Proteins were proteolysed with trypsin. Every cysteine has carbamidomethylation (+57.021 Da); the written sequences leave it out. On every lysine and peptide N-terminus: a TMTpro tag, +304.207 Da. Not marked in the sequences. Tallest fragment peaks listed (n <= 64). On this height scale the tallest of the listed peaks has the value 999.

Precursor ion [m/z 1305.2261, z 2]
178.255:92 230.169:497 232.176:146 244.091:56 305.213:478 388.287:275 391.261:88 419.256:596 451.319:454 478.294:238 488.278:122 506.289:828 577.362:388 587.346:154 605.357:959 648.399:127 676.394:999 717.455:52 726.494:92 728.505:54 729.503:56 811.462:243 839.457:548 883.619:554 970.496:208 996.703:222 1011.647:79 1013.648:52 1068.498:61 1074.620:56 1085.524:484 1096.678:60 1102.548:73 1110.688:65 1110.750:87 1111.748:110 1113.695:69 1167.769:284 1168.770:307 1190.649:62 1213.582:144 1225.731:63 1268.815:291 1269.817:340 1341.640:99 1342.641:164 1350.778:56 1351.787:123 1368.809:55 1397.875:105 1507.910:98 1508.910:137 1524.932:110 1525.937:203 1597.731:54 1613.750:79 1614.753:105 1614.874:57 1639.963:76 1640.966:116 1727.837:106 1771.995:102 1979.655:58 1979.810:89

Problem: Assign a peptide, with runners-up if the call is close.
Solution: NSVAYMDQQTGNLKK
Match confidence: 99%

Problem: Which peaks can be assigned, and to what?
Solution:
ion	m/z
internal-DQ	244.091
tag ion	305.213
a1	391.261
b1	419.256
y1	451.319
a2	478.294
b2-18	488.278
b2	506.289
a3	577.362
b3-18	587.346
b3	605.357
a4	648.399
b4	676.394
internal-GNLK	717.455
a5	811.462
b5	839.457
y2	883.619
b6	970.496
y3	996.703
b7-17	1068.498
b7	1085.524
y4	1110.750
y4+i	1111.748
y5	1167.769
y5+i	1168.770
b8	1213.582
y6	1268.815
y6+i	1269.817
b9	1341.640
y8-17	1507.910
y8-17+i	1508.910
y8	1524.932
b12	1613.750
b12+i	1614.753
y9	1639.963
y9+i	1640.966

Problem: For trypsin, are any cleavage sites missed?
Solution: 1, on the C-terminal side of K14.

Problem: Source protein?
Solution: Collagen alpha-1(I) chain (COL1A1, P02452), residues 1372 to 1386.